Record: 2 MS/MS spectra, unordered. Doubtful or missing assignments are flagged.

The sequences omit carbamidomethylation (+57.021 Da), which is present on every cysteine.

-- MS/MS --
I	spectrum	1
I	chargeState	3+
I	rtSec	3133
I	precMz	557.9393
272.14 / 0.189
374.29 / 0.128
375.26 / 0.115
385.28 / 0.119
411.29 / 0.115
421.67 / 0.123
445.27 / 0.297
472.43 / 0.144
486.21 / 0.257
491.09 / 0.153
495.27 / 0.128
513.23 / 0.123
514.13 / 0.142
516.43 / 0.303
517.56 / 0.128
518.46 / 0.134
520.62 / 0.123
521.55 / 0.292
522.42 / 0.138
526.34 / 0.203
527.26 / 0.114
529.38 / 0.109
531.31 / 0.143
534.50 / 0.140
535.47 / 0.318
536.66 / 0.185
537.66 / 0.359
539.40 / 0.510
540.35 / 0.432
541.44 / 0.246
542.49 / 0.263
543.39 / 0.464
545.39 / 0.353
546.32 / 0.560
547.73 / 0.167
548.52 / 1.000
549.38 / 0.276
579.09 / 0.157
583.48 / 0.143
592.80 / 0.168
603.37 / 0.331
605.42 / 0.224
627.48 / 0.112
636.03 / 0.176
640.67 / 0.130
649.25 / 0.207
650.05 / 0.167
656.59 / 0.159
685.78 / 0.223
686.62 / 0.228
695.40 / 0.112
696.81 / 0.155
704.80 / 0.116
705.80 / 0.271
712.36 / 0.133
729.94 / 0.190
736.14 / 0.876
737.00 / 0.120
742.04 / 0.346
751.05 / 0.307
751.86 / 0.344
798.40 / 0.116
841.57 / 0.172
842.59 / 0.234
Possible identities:
1. SSSLTPGIGGPDSM(+15.99)PPR | strong, 85%
Explained intensity: 13%; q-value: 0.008; Residues whose order the peaks leave open: T5-D12, M14-P15, P16-R17
Peak labels: 272.14 [y2], 516.43 [y4], 517.56 [y4 M+1], 535.47 [b12++], 579.09 [b13++], 603.37 [y5], 649.25 [y13++], 705.80 [y14++]

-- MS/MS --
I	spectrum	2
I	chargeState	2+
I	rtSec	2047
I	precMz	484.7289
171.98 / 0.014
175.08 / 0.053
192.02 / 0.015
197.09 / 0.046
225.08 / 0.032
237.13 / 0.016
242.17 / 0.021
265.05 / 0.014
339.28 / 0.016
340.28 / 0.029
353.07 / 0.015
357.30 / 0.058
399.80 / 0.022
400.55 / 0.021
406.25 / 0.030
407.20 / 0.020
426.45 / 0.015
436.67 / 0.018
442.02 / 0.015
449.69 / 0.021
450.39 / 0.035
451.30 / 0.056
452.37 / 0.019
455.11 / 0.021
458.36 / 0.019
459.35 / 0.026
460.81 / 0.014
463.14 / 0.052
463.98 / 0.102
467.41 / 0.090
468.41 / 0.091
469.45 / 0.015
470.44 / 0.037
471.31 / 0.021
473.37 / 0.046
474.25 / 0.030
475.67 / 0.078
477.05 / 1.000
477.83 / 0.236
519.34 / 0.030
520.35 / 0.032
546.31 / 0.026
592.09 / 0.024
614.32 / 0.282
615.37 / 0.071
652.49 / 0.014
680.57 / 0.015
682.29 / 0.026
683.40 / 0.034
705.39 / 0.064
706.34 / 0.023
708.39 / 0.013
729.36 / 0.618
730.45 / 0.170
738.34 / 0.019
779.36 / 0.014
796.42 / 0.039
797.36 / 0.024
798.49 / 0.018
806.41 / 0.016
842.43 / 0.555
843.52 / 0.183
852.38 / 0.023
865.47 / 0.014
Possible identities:
1. NGDYLCVK | weak, 60%
Peak labels: 406.25 [y3], 519.34 [y4], 546.31 [b5-NH3], 682.29 [y5], 705.39 [b6-H2O]

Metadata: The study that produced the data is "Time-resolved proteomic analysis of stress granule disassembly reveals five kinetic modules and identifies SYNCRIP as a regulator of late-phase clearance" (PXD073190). Sample species: Homo sapiens. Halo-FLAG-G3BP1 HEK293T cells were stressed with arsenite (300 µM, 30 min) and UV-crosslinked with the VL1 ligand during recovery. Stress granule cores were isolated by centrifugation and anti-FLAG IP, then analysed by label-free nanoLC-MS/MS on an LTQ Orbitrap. enzyme=trypsin. Fragmentation was carried out by CID, with LTQ Orbitrap as the instrument. The fragment scans are low resolution (about ±0.5 m/z).